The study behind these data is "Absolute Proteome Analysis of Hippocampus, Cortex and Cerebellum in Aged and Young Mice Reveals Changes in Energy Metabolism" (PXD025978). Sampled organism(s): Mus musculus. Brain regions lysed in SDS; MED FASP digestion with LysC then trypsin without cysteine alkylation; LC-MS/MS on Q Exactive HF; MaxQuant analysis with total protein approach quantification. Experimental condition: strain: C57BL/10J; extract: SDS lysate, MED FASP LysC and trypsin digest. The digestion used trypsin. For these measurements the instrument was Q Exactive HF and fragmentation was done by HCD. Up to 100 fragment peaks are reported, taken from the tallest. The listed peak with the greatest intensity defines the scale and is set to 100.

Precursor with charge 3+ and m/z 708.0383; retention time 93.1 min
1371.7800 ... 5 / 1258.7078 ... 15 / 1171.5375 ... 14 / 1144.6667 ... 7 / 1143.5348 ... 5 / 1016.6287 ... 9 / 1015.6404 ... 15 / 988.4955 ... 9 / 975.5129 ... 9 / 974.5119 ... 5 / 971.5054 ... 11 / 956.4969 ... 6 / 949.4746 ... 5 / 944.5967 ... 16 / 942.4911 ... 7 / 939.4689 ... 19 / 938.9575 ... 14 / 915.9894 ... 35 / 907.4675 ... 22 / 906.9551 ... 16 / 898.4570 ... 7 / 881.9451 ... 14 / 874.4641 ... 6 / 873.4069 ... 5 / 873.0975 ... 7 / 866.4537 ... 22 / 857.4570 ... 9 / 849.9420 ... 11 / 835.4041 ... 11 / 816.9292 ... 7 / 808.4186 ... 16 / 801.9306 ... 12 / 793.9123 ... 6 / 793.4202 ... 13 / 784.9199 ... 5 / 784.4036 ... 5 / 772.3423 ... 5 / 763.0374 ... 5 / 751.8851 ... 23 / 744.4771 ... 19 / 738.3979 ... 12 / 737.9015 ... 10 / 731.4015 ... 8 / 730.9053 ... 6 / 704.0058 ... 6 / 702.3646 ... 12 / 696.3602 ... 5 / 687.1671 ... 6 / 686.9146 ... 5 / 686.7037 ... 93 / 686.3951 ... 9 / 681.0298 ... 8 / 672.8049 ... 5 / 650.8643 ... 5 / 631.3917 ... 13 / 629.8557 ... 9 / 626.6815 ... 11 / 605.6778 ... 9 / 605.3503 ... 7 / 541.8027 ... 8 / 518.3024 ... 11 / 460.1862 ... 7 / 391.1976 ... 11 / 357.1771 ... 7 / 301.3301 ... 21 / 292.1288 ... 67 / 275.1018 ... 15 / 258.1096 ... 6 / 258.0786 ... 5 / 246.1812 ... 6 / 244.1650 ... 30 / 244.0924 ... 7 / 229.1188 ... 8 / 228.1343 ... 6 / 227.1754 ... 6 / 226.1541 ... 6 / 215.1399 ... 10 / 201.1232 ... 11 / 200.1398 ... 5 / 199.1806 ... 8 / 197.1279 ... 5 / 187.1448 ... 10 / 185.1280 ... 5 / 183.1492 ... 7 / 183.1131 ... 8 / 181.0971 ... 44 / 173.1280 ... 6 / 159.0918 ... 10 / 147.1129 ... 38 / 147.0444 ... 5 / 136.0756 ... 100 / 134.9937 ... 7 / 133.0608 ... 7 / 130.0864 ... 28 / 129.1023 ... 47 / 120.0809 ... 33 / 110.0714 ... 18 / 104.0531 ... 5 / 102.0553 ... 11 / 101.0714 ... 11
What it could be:
#1 YQVEQCINEASIIIRNTK - very high
Elemental formula: C91H152N26O30S
Precursor error: +2.0 ppm
Explained intensity: 46%
Cleavages seen: 13 of 17
From protein: Spermatid perinuclear RNA-binding protein (Strbp, Q91WM1)
Protein positions: 137-154
Protein's organism: Mus musculus
Peak annotations: {"imm(Y)": 136.08, "b2": 292.13, "y1-H2O": 129.10, "y1": 147.11, "y16 2+": 915.99, "y1-NH3": 130.09, "y15 2+": 866.45, "y16-NH3 2+": 907.47, "y6": 744.48, "y8": 944.60, "y9": 1015.64, "y11": 1258.71, "b2-NH3": 275.10, "y5": 631.39, "y14-NH3 2+": 793.42, "y13 2+ M+1": 738.40, "p-NH3 3+": 702.36, "y14 2+": 801.93, "imm(E)": 102.06, "y4": 518.30, "y17-NH3 2+": 971.51, "b3": 391.20, "imm(Q)": 101.07, "y13 2+": 737.90, "b17 2+": 988.50, "y11 2+": 629.86, "y15-H2O 2+": 857.46, "y12 2+": 686.40, "int VEQC": 460.19, "int QVE": 357.18, "y10": 1144.67, "y12": 1371.78}